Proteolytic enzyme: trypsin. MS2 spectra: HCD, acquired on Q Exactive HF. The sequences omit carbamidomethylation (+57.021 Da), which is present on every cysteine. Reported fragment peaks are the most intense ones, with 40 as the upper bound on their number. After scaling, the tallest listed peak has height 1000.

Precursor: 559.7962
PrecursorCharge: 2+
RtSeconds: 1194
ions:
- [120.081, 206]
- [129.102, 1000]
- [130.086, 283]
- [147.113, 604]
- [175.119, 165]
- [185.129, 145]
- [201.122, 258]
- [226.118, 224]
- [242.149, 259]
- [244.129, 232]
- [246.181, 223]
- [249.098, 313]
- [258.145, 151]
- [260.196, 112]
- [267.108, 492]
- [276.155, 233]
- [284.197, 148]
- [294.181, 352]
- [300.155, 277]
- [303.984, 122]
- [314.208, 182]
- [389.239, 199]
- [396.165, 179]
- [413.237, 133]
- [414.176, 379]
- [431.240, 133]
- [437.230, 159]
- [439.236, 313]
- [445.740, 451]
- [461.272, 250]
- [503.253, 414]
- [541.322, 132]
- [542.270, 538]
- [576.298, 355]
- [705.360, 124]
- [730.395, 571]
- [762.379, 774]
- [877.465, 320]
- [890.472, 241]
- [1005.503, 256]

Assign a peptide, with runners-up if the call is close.
1. IDKWDGSAVK (99%)

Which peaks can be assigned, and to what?
y1-H2O	129.102
y1-NH3	130.086
y1	147.113
a2	201.122
y2	246.181
int(SAV)	258.145
y8-NH3++	437.230
y8++	445.740
y5	461.272
y9++	503.253
y6	576.298
y7	762.379
y8	890.472
y9	1005.503

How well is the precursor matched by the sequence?
Calculation gives m/z 559.7957, hence an error of +1.0 ppm.

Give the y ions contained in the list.
y1, y2, y5, y6, y7, y8 and y9.

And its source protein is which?
Signal peptidase complex subunit 2 (SPCS2, Q15005), residues 48 to 57.

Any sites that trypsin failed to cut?
The chain stayed uncut after K3, which makes 1.